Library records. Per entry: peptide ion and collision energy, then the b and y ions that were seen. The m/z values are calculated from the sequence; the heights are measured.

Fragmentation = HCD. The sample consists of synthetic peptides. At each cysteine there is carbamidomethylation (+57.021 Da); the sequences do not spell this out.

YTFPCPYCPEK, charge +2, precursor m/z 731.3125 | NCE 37
147.113	20	y1
265.118	20	b2
276.155	7	y2
373.208	61	y3
397.181	5	y6++
477.196	5	y7++
525.723	8	y8++
533.239	40	y4
696.302	6	y5
793.355	100	y6
953.386	20	y7
1050.438	35	y8
1197.507	5	y9

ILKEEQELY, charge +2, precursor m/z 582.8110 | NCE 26
182.081	68	y1
227.175	19	b2
295.165	28	y2
355.270	2	b3
371.211	3	b6++
424.208	2	y3
435.732	39	b7++
484.313	4	b4
492.274	15	b8++
552.266	3	y4
613.356	7	b5
741.414	12	b6
870.457	100	b7
938.447	39	y7
983.541	42	b8
1051.531	13	y8

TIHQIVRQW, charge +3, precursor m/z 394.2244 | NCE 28
205.097	13	y1
215.139	7	b2
240.632	6	b4++
333.156	3	y2
351.208	12	y5++
352.198	23	b3
424.759	10	b7++
480.257	37	b4
483.767	100	y7++
488.788	10	b8++
489.257	97	y3
540.309	36	y8++
588.325	92	y4
593.341	22	b5
701.409	39	y5
829.468	58	y6

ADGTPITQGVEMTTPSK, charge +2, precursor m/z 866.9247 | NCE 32
147.113	8	y1
187.071	20	b2
234.145	12	y2
244.093	25	b3
331.198	86	y3
345.140	22	b4
432.245	26	y4
442.193	4	b5
533.293	15	y5
555.277	4	b6
656.325	5	b7
664.333	16	y6
694.858	77	y13++
745.382	4	y14++
784.384	5	b8
793.376	26	y7
892.444	13	y8
940.473	4	b10
949.466	60	y9
1077.525	26	y10
1178.572	100	y11
1291.656	13	y12
1388.709	86	y13

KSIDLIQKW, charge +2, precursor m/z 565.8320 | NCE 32
205.097	70	y1
216.134	15	b2
329.218	15	b3
333.192	90	y2
444.245	45	b4
461.251	30	y3
463.787	3	b8++
557.329	100	b5
574.335	15	y4
670.413	80	b6
687.419	28	y5
798.472	60	b7
802.446	25	y6
915.530	20	y7
1002.562	47	y8

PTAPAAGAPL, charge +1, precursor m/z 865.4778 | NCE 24
229.155	1	y2
270.145	2	b3
438.235	6	b5
509.272	13	b6
566.293	8	b7
596.340	28	y7
637.330	100	b8
667.377	6	y8
734.383	3	b9

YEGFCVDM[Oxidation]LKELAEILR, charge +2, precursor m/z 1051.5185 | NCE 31
175.119	90	y1
288.203	32	y2
293.113	71	b2
350.135	100	b3
401.287	51	y3
497.203	26	b4
530.330	31	y4
601.367	55	y5
616.358	13	y10++
714.451	73	y6
756.302	9	b6
803.421	16	y13++
843.493	95	y7
871.329	23	b7
905.466	19	y15++
971.588	86	y8
1084.672	41	y9
1231.708	12	y10
1346.735	35	y11
1445.803	10	y12
1605.834	14	y13

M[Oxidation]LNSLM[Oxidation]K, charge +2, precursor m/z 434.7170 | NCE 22
147.113	19	y1
261.127	34	b2
294.148	16	y2
361.199	1	y6++
375.170	9	b3
407.232	6	y3
462.202	4	b4
494.264	25	y4
575.286	3	b5
608.307	100	y5
721.391	21	y6
722.321	4	b6

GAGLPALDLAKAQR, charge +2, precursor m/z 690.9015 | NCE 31
129.066	2	b2
175.119	4	y1
186.087	23	b3
299.171	10	b4
303.178	1	y2
374.215	6	y3
396.224	1	b5
457.775	6	y8++
467.261	3	b6
493.293	4	y9++
502.310	6	y4
541.819	100	y10++
573.347	8	y5
580.345	1	b7
598.362	4	y11++
626.872	4	y12++
686.431	12	y6
801.458	16	y7
914.542	10	y8
985.579	9	y9
1082.632	86	y10

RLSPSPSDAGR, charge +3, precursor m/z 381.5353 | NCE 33
175.119	16	y1
232.140	5	y2
270.192	13	b2
301.648	13	y6++
303.178	59	y3
357.224	100	b3
418.204	25	y4
454.277	2	b4
505.237	55	y5
541.309	43	b5
602.289	46	y6
689.321	3	y7